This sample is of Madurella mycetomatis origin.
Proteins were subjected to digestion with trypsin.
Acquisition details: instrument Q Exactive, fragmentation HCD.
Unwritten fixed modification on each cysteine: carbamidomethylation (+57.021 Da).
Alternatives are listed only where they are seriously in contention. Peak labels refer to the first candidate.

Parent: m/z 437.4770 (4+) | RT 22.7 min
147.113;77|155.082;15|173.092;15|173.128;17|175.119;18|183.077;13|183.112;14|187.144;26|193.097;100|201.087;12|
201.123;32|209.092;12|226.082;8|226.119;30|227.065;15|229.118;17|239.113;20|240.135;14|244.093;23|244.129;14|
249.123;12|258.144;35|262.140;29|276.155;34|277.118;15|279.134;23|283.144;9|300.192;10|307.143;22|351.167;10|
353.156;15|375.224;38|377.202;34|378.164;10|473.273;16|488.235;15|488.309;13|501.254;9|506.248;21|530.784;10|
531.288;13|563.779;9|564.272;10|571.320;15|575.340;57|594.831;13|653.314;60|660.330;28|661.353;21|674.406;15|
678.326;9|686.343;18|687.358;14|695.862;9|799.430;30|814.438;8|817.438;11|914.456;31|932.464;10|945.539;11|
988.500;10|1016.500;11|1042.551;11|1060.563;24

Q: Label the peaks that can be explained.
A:
147.113  y1
201.123  a2
229.118  b2
244.129  y2-18
262.140  y2
375.224  y3
473.273  y8^2
530.784  y9^2
531.288  y9^2 13C
594.831  y10^2
678.326  b12-17^2
695.862  y12^2
945.539  y8
1042.551  y9-18
1060.563  y9

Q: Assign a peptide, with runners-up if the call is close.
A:
1) LDQSDKDTLRAEIDK (99%)

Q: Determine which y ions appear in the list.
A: y1, y2, y3, y8, y9, y10 and y12.

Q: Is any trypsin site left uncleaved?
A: Cleavage was missed after K6 and R10, for a total of 2.

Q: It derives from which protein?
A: Heat shock 70 kDa protein (MMYC01_202034, A0A175WDC7), residues 551 to 565.

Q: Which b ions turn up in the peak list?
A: b2.